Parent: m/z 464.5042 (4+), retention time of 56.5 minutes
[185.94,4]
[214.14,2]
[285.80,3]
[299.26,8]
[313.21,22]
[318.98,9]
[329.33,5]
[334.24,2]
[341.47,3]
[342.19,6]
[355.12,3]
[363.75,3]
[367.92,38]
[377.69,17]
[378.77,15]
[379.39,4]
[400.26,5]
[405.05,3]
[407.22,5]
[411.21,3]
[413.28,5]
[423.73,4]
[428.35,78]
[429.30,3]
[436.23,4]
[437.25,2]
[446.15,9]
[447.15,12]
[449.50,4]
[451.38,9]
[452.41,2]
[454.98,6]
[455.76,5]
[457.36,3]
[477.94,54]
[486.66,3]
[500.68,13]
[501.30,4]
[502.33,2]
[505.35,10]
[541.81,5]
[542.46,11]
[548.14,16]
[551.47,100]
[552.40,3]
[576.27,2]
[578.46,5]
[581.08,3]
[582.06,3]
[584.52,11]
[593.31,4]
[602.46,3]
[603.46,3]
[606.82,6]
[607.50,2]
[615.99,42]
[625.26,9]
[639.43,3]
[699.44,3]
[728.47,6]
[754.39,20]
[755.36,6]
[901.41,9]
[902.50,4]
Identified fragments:
551.47: y9²⁺
428.35: y3 or y7²⁺
477.94: y8²⁺
615.99: y10²⁺
367.92: y9³⁺
754.39: b6
377.69: b6²⁺
548.14: y13³⁺
500.68: b8²⁺
505.35: y12³⁺
901.41: b7
318.98: y8³⁺
451.38: b7²⁺
625.26: b5
342.19: b3
755.36: b6 iso1
902.50: b7 iso1
214.14: b2
ID: NVQPWEFVVVTQRPR
Estimated confidence: 99%
Alternatives: none in contention
Mods: none; Molecular formula: C85H131N25O22; Theoretical neutral mass: 1853.9901 Da; Explained intensity: 66%; Bonds covered: 6 of 14; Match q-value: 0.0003; Neutral mass: 1853.988 Da

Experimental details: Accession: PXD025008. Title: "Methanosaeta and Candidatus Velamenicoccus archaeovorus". Sample conditions: run type: fraction series; organism: Methanosaeta and Candidatus Velamenicoccus archaeovorus (enrichment culture); material: cells; medium: methanogenic medium with limonene as carbon source; fraction: gel slice 10. Digestion: trypsin. Acquisition: CID on LTQ Orbitrap Velos. Low-resolution MS/MS; allow 0.5 m/z on fragment masses.